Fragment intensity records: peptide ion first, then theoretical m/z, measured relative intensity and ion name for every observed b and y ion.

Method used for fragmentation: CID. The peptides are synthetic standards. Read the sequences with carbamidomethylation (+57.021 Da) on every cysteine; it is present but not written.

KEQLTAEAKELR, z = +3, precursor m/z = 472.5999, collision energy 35
<pre>
175.119 [17] y1+
209.126 [1] y3++
258.145 [7] b2+
273.174 [10] y4++
288.203 [73] y2+
300.671 [6] b5++
308.692 [97] y5++
336.190 [2] b6++
373.214 [10] y6++
386.203 [7] b3+
400.711 [7] b7++
408.732 [15] y7++
417.246 [70] y3+
436.230 [6] b8++
459.256 [13] y8++
499.287 [6] b4+
500.277 [6] b9++
515.798 [17] y9++
545.341 [33] y4+
564.798 [22] b10++
579.828 [34] y10++
600.335 [8] b5+
616.378 [32] y5+
621.340 [5] b11++
644.349 [100] y11++
671.372 [11] b6+
745.420 [13] y6+
800.415 [36] b7+
816.457 [11] y7+
871.452 [11] b8+
917.505 [10] y8+
1030.589 [4] y9+
</pre>

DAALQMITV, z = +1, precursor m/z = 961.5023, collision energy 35
<pre>
371.193 [2] b4+
463.258 [1] y4+
499.251 [5] b5+
591.317 [3] y5+
630.292 [27] b6+
704.401 [3] y6+
743.376 [100] b7+
775.438 [2] y7+
844.423 [70] b8+
846.475 [1] y8+
</pre>

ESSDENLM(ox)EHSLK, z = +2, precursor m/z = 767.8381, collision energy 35
<pre>
260.197 [9] y2+
347.229 [45] y3+
419.141 [9] b4+
484.288 [55] y4+
494.250 [18] y8++
558.771 [36] y9++
613.330 [55] y5+
616.285 [27] y10++
659.801 [100] y11++
662.226 [9] b6+
694.785 [18] b12++
703.317 [73] y12++
760.366 [82] y6+
873.450 [55] y7+
987.493 [100] y8+
1116.535 [45] y9+
1188.447 [27] b10+
1231.562 [9] y10+
1275.479 [9] b11+
1388.563 [27] b12+
</pre>

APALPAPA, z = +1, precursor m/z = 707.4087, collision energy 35
<pre>
240.134 [2] b3+
258.145 [2] y3+
353.218 [20] b4+
355.198 [71] y4+
450.271 [9] b5+
468.282 [11] y5+
521.308 [100] b6+
539.319 [2] y6+
618.361 [10] b7+
636.372 [6] y7+
</pre>

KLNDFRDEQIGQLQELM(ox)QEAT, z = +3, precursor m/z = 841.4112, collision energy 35
<pre>
320.145 [2] y3+
445.230 [7] b7++
448.204 [5] y4+
471.256 [8] b4+
509.751 [5] b8++
573.781 [15] b9++
595.239 [8] y5+
618.325 [3] b5+
630.323 [70] b10++
658.833 [12] b11++
708.323 [10] y6+
722.863 [19] b12++
774.426 [12] b6+
779.405 [100] b13++
889.453 [8] b7+
907.955 [25] b15++
952.955 [7] y16++
964.497 [76] b16++
965.424 [27] y8+
1018.495 [10] b8+
1026.489 [7] y17++
1038.015 [80] b17++
1078.509 [19] y9+
1084.002 [5] y18++
1102.044 [49] b18++
1141.024 [5] y19++
1146.554 [12] b9+
1166.566 [93] b19++
1197.566 [7] y20++
1202.084 [17] b20++
1206.567 [2] y10+
1263.589 [17] y11+
1376.673 [3] y12+
1444.718 [2] b12+
</pre>

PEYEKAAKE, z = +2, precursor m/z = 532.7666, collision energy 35
<pre>
227.103 [23] b2+
276.155 [6] y2+
347.193 [4] y3+
359.674 [3] b6++
390.166 [7] b3+
418.230 [8] y4+
419.719 [7] y7++
459.240 [100] b8++
484.240 [5] y8++
519.209 [7] b4+
546.325 [11] y5+
647.304 [6] b5+
675.367 [15] y6+
718.341 [7] b6+
789.378 [18] b7+
838.430 [64] y7+
917.473 [7] b8+
967.473 [12] y8+
</pre>

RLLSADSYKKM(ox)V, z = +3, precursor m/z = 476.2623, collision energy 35
<pre>
265.122 [2] y2+
328.690 [4] b6++
342.691 [4] y5++
372.206 [2] b7++
383.277 [5] b3+
386.207 [56] y6++
393.217 [4] y3+
443.721 [100] y7++
453.738 [7] b8++
470.309 [31] b4+
521.312 [7] y4+
541.346 [13] b5+
581.833 [27] b10++
655.350 [11] b11++
656.373 [51] b6+
684.375 [5] y5+
743.405 [5] b7+
771.407 [4] y6+
906.468 [4] b8+
1034.563 [2] b9+
</pre>

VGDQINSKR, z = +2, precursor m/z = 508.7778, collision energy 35
<pre>
157.097 [4] b2+
175.119 [27] y1+
272.124 [21] b3+
303.214 [7] y2+
309.190 [4] y5++
373.219 [46] y6++
390.246 [21] y3+
400.183 [20] b4+
430.733 [70] y7++
459.244 [100] y8++
504.289 [39] y4+
513.267 [4] b5+
617.373 [50] y5+
627.310 [5] b6+
714.342 [5] b7+
745.432 [16] y6+
842.437 [14] b8+
860.458 [12] y7+
917.480 [5] y8+
</pre>

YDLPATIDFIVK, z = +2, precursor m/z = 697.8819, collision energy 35
<pre>
279.098 [10] b2+
392.182 [16] b3+
489.234 [1] b4+
502.295 [28] y9++
506.334 [3] y4+
558.837 [37] y10++
560.271 [4] b5+
621.361 [10] y5+
661.319 [3] b6+
734.445 [7] y6+
774.403 [3] b7+
835.492 [9] y7+
889.430 [2] b8+
906.529 [8] y8+
1003.582 [100] y9+
1116.666 [7] y10+
1149.583 [1] b10+
1231.693 [1] y11+
1248.651 [2] b11+
</pre>

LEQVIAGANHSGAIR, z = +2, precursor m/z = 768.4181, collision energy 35
<pre>
243.134 [4] b2+
288.203 [2] y2+
359.240 [2] y3+
371.193 [22] b3+
416.262 [6] y4+
441.731 [1] y9++
470.261 [21] b4+
477.249 [3] y10++
503.294 [15] y5+
533.791 [8] y11++
583.345 [20] b5+
640.353 [15] y6+
647.355 [16] y13++
654.382 [13] b6+
711.404 [7] b7+
754.395 [23] y7+
782.441 [4] b8+
825.433 [16] y8+
882.454 [96] y9+
896.484 [2] b9+
953.491 [100] y10+
1033.542 [9] b10+
1066.575 [46] y11+
1120.575 [5] b11+
1165.644 [11] y12+
1177.596 [1] b12+
1248.633 [3] b13+
1293.702 [2] y13+
1361.717 [8] b14+
</pre>

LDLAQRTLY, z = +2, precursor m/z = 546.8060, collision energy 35
<pre>
182.081 [27] y1+
229.118 [11] b2+
295.165 [8] y2+
342.202 [15] b3+
376.208 [2] y6++
396.213 [3] y3+
399.727 [15] b7++
413.239 [11] b4+
432.751 [27] y7++
456.269 [100] b8++
490.264 [1] y8++
552.314 [14] y4+
680.373 [36] y5+
697.399 [14] b6+
751.410 [29] y6+
798.447 [26] b7+
864.494 [19] y7+
911.531 [75] b8+
979.521 [3] y8+
</pre>

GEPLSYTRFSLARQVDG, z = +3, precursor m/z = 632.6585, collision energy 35
<pre>
452.730 [8] b8++
526.264 [8] b9++
569.780 [15] b10++
574.812 [4] y10++
625.336 [8] y11++
645.331 [8] y6+
706.868 [12] y12++
750.384 [19] y13++
758.416 [8] y7+
803.920 [12] b14++
806.926 [8] y14++
845.448 [4] y8+
853.455 [65] b15++
855.452 [100] y15++
</pre>

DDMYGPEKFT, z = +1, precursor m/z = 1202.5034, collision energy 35
<pre>
395.229 [3] y3+
582.186 [2] b5+
621.324 [10] y5+
678.346 [19] y6+
679.239 [2] b6+
808.282 [9] b7+
841.409 [13] y7+
936.377 [10] b8+
972.450 [65] y8+
1083.445 [100] b9+
1087.476 [38] y9+
</pre>

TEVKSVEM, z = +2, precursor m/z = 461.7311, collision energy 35
<pre>
150.058 [16] y1+
231.098 [46] b2+
279.101 [4] y2+
330.166 [11] b3+
378.169 [3] y3+
387.206 [13] b7++
593.296 [20] y5+
644.361 [11] b6+
692.365 [100] y6+
773.404 [57] b7+
821.407 [2] y7+
</pre>